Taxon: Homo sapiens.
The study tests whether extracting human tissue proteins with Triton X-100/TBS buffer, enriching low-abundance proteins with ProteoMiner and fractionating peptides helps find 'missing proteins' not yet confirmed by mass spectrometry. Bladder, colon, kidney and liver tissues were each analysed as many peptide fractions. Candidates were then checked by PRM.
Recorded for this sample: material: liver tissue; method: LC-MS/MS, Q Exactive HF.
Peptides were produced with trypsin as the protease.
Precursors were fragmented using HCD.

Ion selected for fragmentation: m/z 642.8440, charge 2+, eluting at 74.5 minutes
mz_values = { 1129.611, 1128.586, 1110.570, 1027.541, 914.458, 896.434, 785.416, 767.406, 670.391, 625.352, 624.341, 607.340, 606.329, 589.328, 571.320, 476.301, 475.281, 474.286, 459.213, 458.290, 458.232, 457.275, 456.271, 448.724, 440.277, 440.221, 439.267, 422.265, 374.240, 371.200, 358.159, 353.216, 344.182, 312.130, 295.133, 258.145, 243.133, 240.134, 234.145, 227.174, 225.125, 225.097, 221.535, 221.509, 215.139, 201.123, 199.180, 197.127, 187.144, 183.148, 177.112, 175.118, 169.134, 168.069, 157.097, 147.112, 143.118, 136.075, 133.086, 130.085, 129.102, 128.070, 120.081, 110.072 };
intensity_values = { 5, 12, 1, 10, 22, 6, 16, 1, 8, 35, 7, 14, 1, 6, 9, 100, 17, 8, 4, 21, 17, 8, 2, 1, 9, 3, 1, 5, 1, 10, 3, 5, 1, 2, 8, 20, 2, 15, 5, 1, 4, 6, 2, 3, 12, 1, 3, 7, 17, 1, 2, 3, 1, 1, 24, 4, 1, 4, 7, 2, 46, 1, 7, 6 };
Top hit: [Carbamyl]-ITLEDVISHSK
ID confidence: 99%
Modifications: carbamylation on the N-terminus
Formula: C55H93N15O20
Theoretical neutral mass: 1283.6721 Da
Explained intensity: 49%
Backbone bonds with an ion: 10 of 10
Protein's organism: Homo sapiens
Precursor neutral mass: 1283.673 Da
Assigned peaks:
110.072 → immonium H
129.102 → a1+
130.085 → y1-NH3+
147.112 → y1+
157.097 → b1+
187.144 → internal TL-CO
197.127 → internal TL-H2O
201.123 → internal IS
215.139 → internal TL
225.097 → internal SH
225.125 → internal LE-H2O
234.145 → y2+
240.134 → b2-H2O+
243.133 → internal LE
258.145 → b2+
312.130 → internal SHS
344.182 → internal TLE
353.216 → b3-H2O+
358.159 → internal LED
371.200 → y3+
440.221 → y4-H2O+
448.724 → y8-H2O++
458.232 → y4+
571.320 → y5+
670.391 → y6+
767.406 → y7-H2O+
785.416 → y7+
914.458 → y8+
1027.541 → y9+
1110.570 → y10-H2O+
1128.586 → y10+